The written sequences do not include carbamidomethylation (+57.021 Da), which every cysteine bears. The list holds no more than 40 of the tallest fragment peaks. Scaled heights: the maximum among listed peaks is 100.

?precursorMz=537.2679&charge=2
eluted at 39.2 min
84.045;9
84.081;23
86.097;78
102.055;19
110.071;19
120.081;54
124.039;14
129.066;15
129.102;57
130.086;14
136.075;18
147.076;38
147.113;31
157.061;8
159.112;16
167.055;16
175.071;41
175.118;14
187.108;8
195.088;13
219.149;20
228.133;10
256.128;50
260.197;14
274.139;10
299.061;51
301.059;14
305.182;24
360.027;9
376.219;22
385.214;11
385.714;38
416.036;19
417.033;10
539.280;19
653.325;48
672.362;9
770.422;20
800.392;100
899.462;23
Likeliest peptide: SSVFNYAGTK (prob. 99%)
Modifications: none
Molecular formula: C48H72N12O16
Backbone bonds with an ion: 7 of 9
From protein: Pseudouridylate synthase 7 homolog (A0A7M7G4L4)
Residues: 252-261
Precursor neutral mass: 1072.521 Da
Stretches of unproven order: G8-T9
Fragment assignments:
- Imm-K-NH3, 84.081
- Imm-F, 120.081
- int AG, 129.066
- y1-H2O, 129.102
- y1-NH3, 130.086
- Imm-Y, 136.075
- a2, 147.076
- y1, 147.113
- b2-H2O, 157.061
- int SV-CO, 159.112
- b2, 175.071
- int SV, 187.108
- b3-H2O, 256.128
- b3, 274.139
- y3, 305.182
- y4, 376.219
- y5, 539.280
- y6, 653.325
- y7, 800.392
- y8, 899.462

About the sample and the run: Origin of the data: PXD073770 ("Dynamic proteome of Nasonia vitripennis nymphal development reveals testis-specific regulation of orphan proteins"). Organism of origin: Nasonia vitripennis. The protein sample was treated with trypsin for digestion. Instrument: Q Exactive HF.